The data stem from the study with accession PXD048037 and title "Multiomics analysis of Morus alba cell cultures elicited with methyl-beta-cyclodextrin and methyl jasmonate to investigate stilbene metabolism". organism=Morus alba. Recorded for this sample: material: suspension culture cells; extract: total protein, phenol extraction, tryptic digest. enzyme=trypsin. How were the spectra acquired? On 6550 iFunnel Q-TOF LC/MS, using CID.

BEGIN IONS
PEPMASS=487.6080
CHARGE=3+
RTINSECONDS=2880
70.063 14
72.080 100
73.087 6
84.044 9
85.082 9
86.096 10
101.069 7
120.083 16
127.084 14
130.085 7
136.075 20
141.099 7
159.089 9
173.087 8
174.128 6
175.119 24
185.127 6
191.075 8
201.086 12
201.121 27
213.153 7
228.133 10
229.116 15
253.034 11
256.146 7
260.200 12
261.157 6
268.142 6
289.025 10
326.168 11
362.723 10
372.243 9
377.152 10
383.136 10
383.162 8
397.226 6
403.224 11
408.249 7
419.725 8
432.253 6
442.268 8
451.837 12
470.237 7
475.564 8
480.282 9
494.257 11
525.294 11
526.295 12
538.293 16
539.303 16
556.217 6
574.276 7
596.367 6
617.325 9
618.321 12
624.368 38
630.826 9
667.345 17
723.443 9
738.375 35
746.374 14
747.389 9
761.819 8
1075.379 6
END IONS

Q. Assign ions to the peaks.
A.
- 175.119: y1
- 538.293: y4
- 667.345: y5
- 738.375: y6
- 617.325: y11 2+
- 525.294: b5
- 624.368: b6
- 723.443: b7
- 326.168: internal PEV
- 70.063: immonium P
- 72.080: immonium V
- 84.044: immonium E-H2O
- 136.075: immonium Y

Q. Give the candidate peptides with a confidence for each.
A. KVAPEVVAEYTVR
Confidence: firm

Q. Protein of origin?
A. Fructose-bisphosphate aldolase (L484_013808, W9QQH1, Morus notabilis), residues 237 to 249.